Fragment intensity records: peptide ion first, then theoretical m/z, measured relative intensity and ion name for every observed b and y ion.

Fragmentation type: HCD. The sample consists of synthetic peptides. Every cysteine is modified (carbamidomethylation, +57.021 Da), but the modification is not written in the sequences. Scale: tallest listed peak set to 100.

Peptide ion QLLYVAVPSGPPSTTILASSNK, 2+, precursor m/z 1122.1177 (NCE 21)
242.1499 3 b2
348.1878 2 y3
355.2340 6 b3
435.2198 3 y4
506.2569 3 y5
518.2973 6 b4
617.3657 10 b5
619.3409 3 y6
688.4028 28 b6
728.8857 3 y15(2+)
778.4199 1 y16(2+)
787.4713 59 b7
945.0044 2 y19(2+)
1001.5464 1 y20(2+)
1028.5775 1 b10
1215.6580 6 y12
1272.6794 2 y13
1359.7114 2 y14
1456.7642 100 y15
1555.8326 6 y16
1626.8698 7 y17
1725.9381 2 y18

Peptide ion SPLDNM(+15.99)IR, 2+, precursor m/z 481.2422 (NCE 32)
175.1190 16 y1
185.0921 57 b2
275.1443 1 y4(2+)
288.2030 8 y2
298.1761 9 b3
332.6578 1 y5(2+)
389.1998 4 y6(2+)
413.2031 6 b4
435.2384 5 y3
437.7262 100 y7(2+)
527.2460 1 b5
549.2814 36 y4
664.3083 97 y5
674.2814 4 b6
777.3923 73 y6
787.3655 3 b7
874.4451 4 y7

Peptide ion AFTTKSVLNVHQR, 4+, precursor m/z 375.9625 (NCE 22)
175.1190 10 y1
219.1128 11 b2
220.6219 4 y3(2+)
270.1561 2 y4(2+)
303.1775 4 y2
318.1823 10 y8(3+)
327.1775 4 y5(2+)
360.8806 6 y9(3+)
383.7196 11 y6(2+)
394.5632 9 y10(3+)
400.2242 2 b11(3+)
428.2457 100 y11(3+)
433.2538 5 y7(2+)
440.2365 15 y3
476.7698 16 y8(2+)
477.2685 49 y12(3+)
539.3049 4 y4
540.8173 15 y9(2+)
591.3411 6 y10(2+)
636.3351 4 b6
641.8649 2 y11(2+)
653.3478 5 y5
766.4318 3 y6
952.5323 2 y8

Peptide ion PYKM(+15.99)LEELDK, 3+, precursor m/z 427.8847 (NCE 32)
147.1128 100 y1
195.1128 10 b3(2+)
261.1234 21 b2
262.1397 55 y2
268.6305 7 b4(2+)
375.2238 31 y3
389.2183 16 b3
389.6938 7 b6(2+)
454.2151 8 b7(2+)
504.2664 56 y4
511.2654 32 y8(2+)
568.2706 15 b9(2+)
592.7970 54 y9(2+)
633.3090 34 y5
746.3931 26 y6
893.4285 28 y7
907.4230 6 b7

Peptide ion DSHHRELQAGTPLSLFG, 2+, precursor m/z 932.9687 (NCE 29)
223.1077 26 y2
336.1918 4 y3
340.1252 15 b3
423.2238 4 y4
477.1841 8 b4
502.2389 20 b8(2+)
537.7574 18 b9(2+)
566.2681 20 b10(2+)
616.7920 100 b11(2+)
633.3607 55 y6
665.3184 22 b12(2+)
721.8604 79 b13(2+)
762.3278 6 b6
763.4097 5 y14(2+)
765.3764 84 b14(2+)
821.9185 44 b15(2+)
831.9391 8 y15(2+)
862.4669 5 y9
875.4119 32 b7
895.4526 31 b16(2+)
990.5255 4 y10
1003.4704 31 b8
1074.5076 25 b9
1131.5291 14 b10
1232.5767 62 b11
1388.7533 4 y13
1442.7135 7 b13

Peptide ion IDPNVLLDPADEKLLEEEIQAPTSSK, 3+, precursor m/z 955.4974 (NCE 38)
147.1128 7 y1
161.0921 1 y3(2+)
229.1183 9 b2
234.1448 14 y2
321.1768 29 y3
326.1711 3 b3
422.2245 11 y4
440.2140 7 b4
519.2773 100 y5
539.2824 19 b5
590.3144 36 y6
652.3665 11 b6
718.3730 10 y7
765.4505 1 b7
786.9276 1 y14(2+)
831.4570 7 y8
851.4489 1 y15(2+)
880.4775 1 b8
908.9623 1 y16(2+)
944.4810 1 y17(2+)
960.4996 5 y9
977.5302 1 b9
993.0073 4 y18(2+)
1050.5208 1 y19(2+)
1089.5422 6 y10
1163.5942 1 b11
1163.6049 1 y21(2+)
1218.5848 8 y11
1331.6689 8 y12
1444.7529 4 y13
1572.8479 1 y14
1701.8905 1 y15

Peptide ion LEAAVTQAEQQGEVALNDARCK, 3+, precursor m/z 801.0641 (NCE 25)
147.1128 1 y1
243.1339 32 b2
307.1435 1 y2
314.1711 24 b3
382.1794 1 y6(2+)
385.2082 24 b4
463.2446 1 y3
474.2400 1 y8(2+)
484.2766 12 b5
523.7742 2 y9(2+)
534.2817 4 y4
585.3243 3 b6
616.8062 2 y11(2+)
649.3086 1 y5
680.8355 2 y12(2+)
713.3828 2 b7
744.8648 6 y13(2+)
763.3516 4 y6
784.4199 2 b8
809.3861 17 y14(2+)
844.9047 34 y15(2+)
876.4356 3 y7
908.9340 25 y16(2+)
913.4625 1 b9
947.4727 4 y8
959.4578 100 y17(2+)
1008.9920 31 y18(2+)
1044.5106 18 y19(2+)
1046.5411 1 y9
1080.0292 34 y20(2+)
1144.5504 4 y21(2+)
1232.6052 2 y11
1360.6638 1 y12

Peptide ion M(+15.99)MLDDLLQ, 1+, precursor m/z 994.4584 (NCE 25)
147.0764 5 y1
260.1605 8 y2
279.0832 13 b2
392.1672 17 b3
507.1942 26 b4
622.2211 62 b5
716.3825 9 y6
735.3052 100 b6
848.3892 95 b7

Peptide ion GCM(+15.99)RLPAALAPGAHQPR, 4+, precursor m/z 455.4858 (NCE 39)
175.1190 21 y1
218.0594 10 b2
254.8050 2 y7(3+)
261.1016 15 b4(2+)
269.1483 15 y4(2+)
272.1717 27 y2
304.6668 6 y5(2+)
317.6436 2 b5(2+)
333.1775 19 y6(2+)
365.0948 2 b3
366.1700 5 b6(2+)
381.7039 100 y7(2+)
400.2303 22 y3
417.2225 20 y8(2+)
521.1959 28 b4
537.2892 25 y4
608.3263 14 y5
634.2800 10 b5
665.3478 56 y6
762.4006 95 y7
802.3698 2 b7
833.4377 21 y8
873.4070 6 b8
946.5217 5 y9
1017.5588 4 y10
1088.5959 3 y11

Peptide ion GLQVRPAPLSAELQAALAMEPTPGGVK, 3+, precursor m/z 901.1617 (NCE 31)
147.1128 5 y1
171.1128 3 b2
246.1812 2 y2
299.1714 5 b3
303.2027 3 y3
360.2242 3 y4
398.2398 2 b4
410.2454 2 b8(2+)
457.2769 92 y5
466.7874 3 b9(2+)
510.3035 8 b10(2+)
545.8220 14 b11(2+)
554.3409 17 b5
558.3246 5 y6
610.3433 53 b12(2+)
655.3774 100 y7
666.8853 25 b13(2+)
685.3608 1 y14(2+)
722.4308 18 b7
730.9146 21 b14(2+)
766.4332 70 b15(2+)
784.4199 36 y8
801.9517 34 b16(2+)
858.4938 9 b17(2+)
894.0123 6 b18(2+)
915.4604 66 y9
932.5676 13 b9
959.5326 2 b19(2+)
986.4976 67 y10
1019.5997 7 b10
1090.6367 9 b11
1099.5817 34 y11
1170.6188 29 y12
1171.6305 16 b23(2+)
1219.6793 30 b12
1241.6559 19 y13
1332.7634 14 b13
1369.7144 6 y14
1460.8220 5 b14
1531.8591 2 b15
1602.8962 2 b16

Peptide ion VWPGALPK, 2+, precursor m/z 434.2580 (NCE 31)
147.1128 4 y1
244.1656 47 y2
286.1550 21 b2
291.6841 24 y6(2+)
357.2496 5 y3
384.7238 1 y7(2+)
428.2867 2 y4
485.3082 8 y5
582.3610 100 y6
768.4403 2 y7

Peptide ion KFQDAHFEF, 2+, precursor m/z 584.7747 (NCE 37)
166.0863 43 y1
276.1707 13 b2
295.1288 6 y2
364.1797 74 b6(2+)
404.2292 10 b3
437.7140 6 b7(2+)
502.2352 24 b8(2+)
519.2562 21 b4
579.2562 28 y4
590.2933 70 b5
650.2933 10 y5
727.3522 100 b6
765.3203 8 y6
874.4206 8 b7
893.3788 7 y7
1003.4632 3 b8
1040.4473 12 y8

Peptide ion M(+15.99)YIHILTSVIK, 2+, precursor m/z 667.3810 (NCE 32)
147.1128 88 y1
260.1969 59 y2
311.1060 46 b2
359.2653 3 y3
394.2122 3 b6(2+)
424.1901 58 b3
446.2973 9 y4
455.7896 55 y8(2+)
512.3317 21 y9(2+)
547.3450 19 y5
561.2490 34 b4
593.8633 3 y10(2+)
660.4291 53 y6
674.3331 31 b5
773.5131 51 y7
787.4171 21 b6
888.4648 13 b7
910.5720 100 y8
975.4968 20 b8
1023.6561 25 y9
1074.5652 14 b9
1186.7194 4 y10
1187.6493 7 b10